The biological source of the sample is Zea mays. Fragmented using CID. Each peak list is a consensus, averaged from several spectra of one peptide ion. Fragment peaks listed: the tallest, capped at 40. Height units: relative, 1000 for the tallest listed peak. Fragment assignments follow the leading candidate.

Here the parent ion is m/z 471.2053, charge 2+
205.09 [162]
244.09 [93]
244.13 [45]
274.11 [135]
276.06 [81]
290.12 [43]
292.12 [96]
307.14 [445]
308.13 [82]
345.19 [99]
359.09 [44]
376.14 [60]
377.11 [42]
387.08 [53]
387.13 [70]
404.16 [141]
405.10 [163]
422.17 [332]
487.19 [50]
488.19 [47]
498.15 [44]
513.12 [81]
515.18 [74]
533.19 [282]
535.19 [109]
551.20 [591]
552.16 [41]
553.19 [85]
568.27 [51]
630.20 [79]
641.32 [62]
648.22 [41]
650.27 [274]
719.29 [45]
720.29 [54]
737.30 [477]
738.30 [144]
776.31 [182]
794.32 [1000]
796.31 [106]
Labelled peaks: 205.09 (b2) | 244.13 (internal-GSV) | 274.11 (b3-H2O) | 276.06 (internal-N[Deamidated]C[Carbamidomethyl]) | 292.12 (b3) | 307.14 (y2) | 308.13 (y2 M+1) | 387.08 (internal-EN[Deamidated]C[Carbamidomethyl]-H2O) | 405.10 (internal-EN[Deamidated]C[Carbamidomethyl]) | 422.17 (y3) | 533.19 (y4-H2O) | 551.20 (y4) | 650.27 (y5) | 719.29 (y6-H2O) | 720.29 (y6-NH3) | 737.30 (y6) | 738.30 (y6 M+1) | 776.31 (y7-H2O) | 794.32 (y7)
Candidate: FGSVEN[Deamidated]C[Carbamidomethyl]K
Confidence in the match: 0.99
Lower-ranked matches: -
Stretches of unproven order: C7-K8